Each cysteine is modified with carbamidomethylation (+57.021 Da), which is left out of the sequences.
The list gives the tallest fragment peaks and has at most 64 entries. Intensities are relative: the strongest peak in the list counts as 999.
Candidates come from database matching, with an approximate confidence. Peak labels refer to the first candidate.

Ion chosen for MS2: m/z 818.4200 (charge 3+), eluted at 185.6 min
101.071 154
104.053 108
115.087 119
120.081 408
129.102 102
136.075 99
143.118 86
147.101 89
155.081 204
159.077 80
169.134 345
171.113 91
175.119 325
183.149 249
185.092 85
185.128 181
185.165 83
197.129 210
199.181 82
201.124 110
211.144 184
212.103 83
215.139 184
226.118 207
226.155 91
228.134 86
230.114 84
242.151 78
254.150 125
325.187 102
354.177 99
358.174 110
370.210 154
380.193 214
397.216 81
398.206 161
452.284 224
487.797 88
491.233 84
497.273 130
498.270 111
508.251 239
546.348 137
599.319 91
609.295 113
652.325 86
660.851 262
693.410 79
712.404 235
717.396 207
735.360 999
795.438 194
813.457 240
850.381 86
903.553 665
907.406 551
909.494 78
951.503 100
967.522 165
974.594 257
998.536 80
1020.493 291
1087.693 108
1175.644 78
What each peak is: 101.071 = immonium Q, 104.053 = immonium M, 120.081 = immonium F, 175.119 = y1, 183.149 = a2, 211.144 = b2, 354.177 = int(PQQ), 370.210 = int(QQL), 380.193 = int(PGPQ), 491.233 = y4, 508.251 = int(PGPQQ), 599.319 = int(PSPIGF), 712.404 = b7, 735.360 = y6, 795.438 = b8-H2O, 813.457 = b8, 850.381 = y7, 907.406 = y8, 967.522 = b10, 1020.493 = y9
Peptide: IPSPIGFTPGPQQLLGDPFQGMR
Estimated confidence: 90%
Modified residues: none | Formula: C112H173N29O31S | Error: -7.8 ppm | Backbone bonds with an ion: 10 of 22 | Source protein: Eukaryotic translation initiation factor 4E transporter (EIF4ENIF1, Q9NRA8) | Neutral mass: 2452.238 Da

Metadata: Species of origin: Homo sapiens. Sample details: material: prostate tissue, FFPE radical prostatectomy; method: Super-SILAC spike-in standard, Q Exactive; extract: whole cell protein extract, FASP digest, SAX fractionation. Proteolysis was carried out with trypsin. MS/MS fragmentation: HCD.